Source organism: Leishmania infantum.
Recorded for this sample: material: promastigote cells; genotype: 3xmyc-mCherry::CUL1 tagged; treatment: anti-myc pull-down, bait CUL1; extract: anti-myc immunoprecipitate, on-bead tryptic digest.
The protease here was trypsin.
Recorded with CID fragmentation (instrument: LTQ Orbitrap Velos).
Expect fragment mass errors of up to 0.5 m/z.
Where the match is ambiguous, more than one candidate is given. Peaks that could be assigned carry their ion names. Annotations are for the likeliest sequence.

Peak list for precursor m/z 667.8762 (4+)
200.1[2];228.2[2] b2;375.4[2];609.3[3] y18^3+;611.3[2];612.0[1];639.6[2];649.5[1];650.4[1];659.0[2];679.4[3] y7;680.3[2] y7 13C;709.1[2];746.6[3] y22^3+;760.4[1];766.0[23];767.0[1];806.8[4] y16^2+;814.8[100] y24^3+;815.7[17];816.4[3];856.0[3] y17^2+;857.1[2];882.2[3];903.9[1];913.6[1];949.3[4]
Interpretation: NIFGLDLANVSALNLLHLAPGGHVGR (very likely)
Mods: none | Molecular formula: C120H194N36O33 | Calculated monoisotopic mass: 2667.4609 Da | Matched intensity: 63% | Bond coverage: 6 of 25 | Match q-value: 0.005 | Order not shown by the fragments: N1-I2, F3-G4, L5-A8, S11-A19, P20-R26